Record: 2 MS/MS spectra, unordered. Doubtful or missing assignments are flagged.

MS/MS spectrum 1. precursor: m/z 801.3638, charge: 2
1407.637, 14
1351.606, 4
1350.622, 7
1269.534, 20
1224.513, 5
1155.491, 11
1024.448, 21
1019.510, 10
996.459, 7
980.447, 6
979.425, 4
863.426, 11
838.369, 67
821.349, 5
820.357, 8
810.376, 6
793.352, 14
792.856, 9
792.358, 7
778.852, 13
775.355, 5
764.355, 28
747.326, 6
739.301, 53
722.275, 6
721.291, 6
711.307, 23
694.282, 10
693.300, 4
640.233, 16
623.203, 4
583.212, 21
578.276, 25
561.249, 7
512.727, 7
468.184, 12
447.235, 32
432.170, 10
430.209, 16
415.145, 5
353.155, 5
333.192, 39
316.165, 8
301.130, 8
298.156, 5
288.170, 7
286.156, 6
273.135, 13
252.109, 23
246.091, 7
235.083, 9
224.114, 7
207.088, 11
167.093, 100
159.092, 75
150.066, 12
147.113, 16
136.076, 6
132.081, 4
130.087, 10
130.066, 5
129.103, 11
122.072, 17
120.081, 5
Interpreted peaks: a1 at 167.093, Imm-W at 159.092, b8 at 838.369, b7 at 739.301, y2 at 333.192, y3 at 447.235, y5 at 764.355, y4 at 578.276, a7 at 711.307, b2 at 252.109, b5 at 583.212, b9 at 1024.448, b11 at 1269.534, y1 at 147.113, y3-NH3 at 430.209, b6 at 640.233, y12 at 1407.637, p-NH3 2+ 13C at 793.352, internal NW-CO at 273.135, b4 at 468.184, b10 at 1155.491, y6 at 863.426, y1-H2O at 129.103, y1-NH3 at 130.087, y8 at 1019.510, internal WMN at 432.170, p-NH3 2+ at 792.856, b8-H2O at 820.357, internal NW at 301.130, y2-NH3 at 316.165, a2 at 224.114, p-H2O 2+ at 792.358, b9 2+ at 512.727, internal MN at 246.091, a9 at 996.459, y4-NH3 at 561.249, y11 at 1350.622, a8 at 810.376, y5-NH3 at 747.326, internal VW at 286.156, b7-H2O at 721.291, b3 at 353.155
Candidate: (cam)-HGTDDGVVWMNWK
Reliability: 0.60
Close rivals: H(cam)GTDDGVVWMNWK, probability 0.30
Too few site-determining ions to place the modification firmly.

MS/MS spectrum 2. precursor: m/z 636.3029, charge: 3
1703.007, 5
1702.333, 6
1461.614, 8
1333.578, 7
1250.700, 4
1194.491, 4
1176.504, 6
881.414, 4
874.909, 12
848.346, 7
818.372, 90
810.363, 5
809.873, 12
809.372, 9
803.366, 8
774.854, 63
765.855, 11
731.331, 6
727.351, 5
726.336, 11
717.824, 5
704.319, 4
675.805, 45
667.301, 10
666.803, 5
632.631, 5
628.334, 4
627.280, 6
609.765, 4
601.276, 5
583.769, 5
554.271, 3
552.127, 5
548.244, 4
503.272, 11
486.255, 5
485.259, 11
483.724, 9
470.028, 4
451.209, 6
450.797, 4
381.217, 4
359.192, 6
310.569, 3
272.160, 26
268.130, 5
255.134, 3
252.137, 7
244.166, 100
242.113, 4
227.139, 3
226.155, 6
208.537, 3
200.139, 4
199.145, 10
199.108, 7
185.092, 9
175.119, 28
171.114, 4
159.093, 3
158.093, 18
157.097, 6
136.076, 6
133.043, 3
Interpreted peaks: a2 at 244.166, y15 2+ at 818.372, y14 2+ at 774.854, y12 2+ at 675.805, y1 at 175.119, b2 at 272.160, y1-NH3 at 158.093, y16 2+ at 874.909, b15 2+ 13C at 809.873, y4 at 503.272, y13 2+ at 726.336, y14-H2O 2+ at 765.855, y4-H2O at 485.259, y12-NH3 2+ at 667.301, y8 2+ at 483.724, internal SP at 185.092, b15 2+ at 809.372, internal PT at 199.108, y12-NH3 at 1333.578, y4 2+ at 252.137, Imm-Y at 136.076, internal SP-CO at 157.097, b3 at 359.192, y11 2+ at 627.280, y12-H2O 2+ at 666.803, y13-NH3 2+ at 717.824, y10 2+ at 583.769, y5-NH3 at 601.276, y9 2+ at 548.244, internal PT-CO at 171.114
Candidate: (cam)-TLSPTPSAEGYQDGRDR
Reliability: 0.80
Close rivals: none

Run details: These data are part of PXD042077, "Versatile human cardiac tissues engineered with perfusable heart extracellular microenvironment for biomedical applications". Organism: Sus scrofa domesticus. Decellularized porcine heart extracellular matrix (HEM) hydrogel, used as a scaffold for engineered human cardiac tissues, was profiled by bottom-up proteomics. The design tests reproducibility across production batches from one donor (A#1–A#3) and across different donor hearts (A, B, C). Recorded for this sample: material: decellularized heart extracellular matrix hydrogel. Digest: trypsin. The instrument in this experiment was Q Exactive HF; ions were fragmented by HCD.